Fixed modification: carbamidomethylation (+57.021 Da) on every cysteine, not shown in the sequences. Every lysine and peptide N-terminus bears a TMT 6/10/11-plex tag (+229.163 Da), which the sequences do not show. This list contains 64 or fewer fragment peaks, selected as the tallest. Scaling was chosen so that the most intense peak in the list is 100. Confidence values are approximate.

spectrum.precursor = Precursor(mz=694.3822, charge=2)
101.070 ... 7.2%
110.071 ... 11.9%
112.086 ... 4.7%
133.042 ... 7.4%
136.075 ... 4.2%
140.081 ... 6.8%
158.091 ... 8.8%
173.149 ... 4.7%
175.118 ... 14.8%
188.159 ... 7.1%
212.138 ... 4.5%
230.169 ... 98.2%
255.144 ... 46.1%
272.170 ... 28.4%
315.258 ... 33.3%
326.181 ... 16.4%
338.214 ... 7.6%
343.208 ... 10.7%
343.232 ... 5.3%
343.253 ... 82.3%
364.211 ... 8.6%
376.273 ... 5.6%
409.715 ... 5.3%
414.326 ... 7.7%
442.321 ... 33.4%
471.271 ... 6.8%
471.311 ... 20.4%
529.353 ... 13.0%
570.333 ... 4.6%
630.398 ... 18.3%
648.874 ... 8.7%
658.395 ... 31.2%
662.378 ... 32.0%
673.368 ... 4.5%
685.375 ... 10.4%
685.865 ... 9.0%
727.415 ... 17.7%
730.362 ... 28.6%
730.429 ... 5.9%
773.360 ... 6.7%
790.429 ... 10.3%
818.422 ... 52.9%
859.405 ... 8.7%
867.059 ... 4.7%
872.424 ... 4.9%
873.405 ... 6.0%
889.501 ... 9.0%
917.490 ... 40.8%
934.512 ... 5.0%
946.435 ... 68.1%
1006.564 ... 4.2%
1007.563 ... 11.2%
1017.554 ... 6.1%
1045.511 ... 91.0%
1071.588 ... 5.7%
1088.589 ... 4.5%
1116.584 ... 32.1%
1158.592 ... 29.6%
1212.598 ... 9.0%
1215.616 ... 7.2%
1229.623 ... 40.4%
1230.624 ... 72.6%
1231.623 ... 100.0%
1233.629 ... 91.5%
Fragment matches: 175.12 [y1+ +R], 272.17 [y2+ +P], 343.21 [y3+ +A], 570.33 [y5+ +VQ], 730.36 [y6+ +C], 859.41 [y7+ +E], 946.44 [y8+ +S], 1045.51 [y9+ +V], 343.25 [b1+ +L], 442.32 [b2+ +V], 529.35 [b3+ +S], 658.40 [b4+ +E], 818.42 [b5+ +C], 917.49 [b6+ +V], 1116.58 [b8+ +QA], 158.09 [y1-NH3+], 255.14 [y2-NH3+], 326.18 [y3-NH3+], 315.26 [a1+], 414.33 [a2+], 630.40 [a4+], 790.43 [a5+], 889.50 [a6+], 1088.59 [a8+], 685.38 [parent-H2O++], 685.87 [parent-NH3++], 101.07 [immonium Q], 112.09 [immonium R-NH3], 133.04 [immonium C(cam)], 230.17 [cleaved tag]
Best hit: LVSECVQAPR [near certain]
Mods: only the fixed ones
Theoretical neutral mass: 1386.7492 Da
Mass error: +0.4 ppm
Matched intensity: 59%
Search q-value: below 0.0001
Order not fixed by the main ion series: none

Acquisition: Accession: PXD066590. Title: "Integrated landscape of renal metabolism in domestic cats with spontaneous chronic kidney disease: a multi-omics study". This sample is of Felis catus origin. Recorded for this sample: material: kidney cortex. Protein cleavage by trypsin. Instrument | Orbitrap Fusion Lumos.